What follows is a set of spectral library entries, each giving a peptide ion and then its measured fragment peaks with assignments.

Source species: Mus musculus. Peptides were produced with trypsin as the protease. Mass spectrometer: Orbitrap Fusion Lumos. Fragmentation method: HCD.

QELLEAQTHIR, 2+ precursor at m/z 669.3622
152.057: 34; 167.081: 48
175.119: 186 y1; 178.198: 47
178.204: 160; 195.077: 109
199.181: 94 int LL-CO; 211.119: 49 int TH-CO
212.103: 239; 213.087: 93
215.139: 53 int EL-CO; 227.175: 95 int LL
230.113: 202 a2; 230.170: 111
239.114: 49 int TH; 240.098: 320 b2-H2O
241.082: 152 b2-NH3; 243.134: 115 int EL
251.150: 37 int HI; 258.109: 264 b2
288.203: 85 y2; 308.161: 36
326.171: 48; 352.198: 34 int THI
353.182: 196 b3-H2O; 354.166: 134 b3-NH3
356.218: 54 int ELL; 371.193: 171 b3
376.276: 95; 408.236: 106 y3-NH3
425.262: 103 y3; 438.210: 51 int AQTH
447.313: 45; 466.266: 47 b4-H2O
509.283: 49 y4-NH3; 526.310: 179 y4
539.258: 48; 549.242: 44
567.253: 50; 595.309: 35 b5-H2O
615.403: 214; 616.406: 232
636.358: 32 y5-H2O; 637.342: 48 y5-NH3
652.341: 43; 654.369: 208 y5
660.356: 70 prec-H2O++; 662.326: 43
680.337: 76; 708.379: 85 y6-NH3
725.405: 688 y6; 765.426: 34
793.420: 67; 818.472: 44
836.437: 154 y7-H2O; 837.421: 93 y7-NH3
854.447: 1000 y7; 950.506: 69 y8-NH3
967.531: 708 y8; 1063.589: 62 y9-NH3
1080.615: 631 y9; 1179.590: 88
1182.600: 47; 1209.657: 97 y10
Confidence: 0.99

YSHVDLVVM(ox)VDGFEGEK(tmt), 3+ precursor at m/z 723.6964
120.081: 605 immonium F; 136.076: 97 immonium Y
154.123: 57; 157.133: 139
159.076: 49; 166.086: 61
171.149: 64; 173.092: 50
173.128: 48; 178.200: 1000
178.207: 361; 185.128: 107
201.123: 64; 215.102: 57
229.118: 67; 230.077: 108
230.170: 187 tag ion; 243.134: 64
247.111: 47; 288.119: 53
293.222: 45; 300.119: 56
307.238: 89; 329.146: 48
376.276: 325 y1; 415.183: 67
433.296: 49; 439.193: 45 int SHVD
489.361: 61; 498.219: 72
505.318: 84 y2; 510.231: 71
516.230: 68; 530.226: 47
546.746: 84; 562.340: 451 y3
569.258: 50; 602.256: 66 b5
670.346: 48; 675.425: 66
687.347: 46 a6; 688.315: 83
691.384: 126 y4; 700.352: 56
715.339: 145 b6; 783.383: 44
805.372: 100; 814.411: 148 b7
853.612: 45; 880.418: 60
895.471: 58 y6; 913.478: 82 b8
945.423: 54; 973.426: 74
991.433: 60; 998.444: 78
1016.457: 93; 1047.005: 54
1050.521: 85; 1051.525: 108
1092.486: 62; 1150.592: 96
1182.641: 48; 1488.576: 46
Confidence: 0.99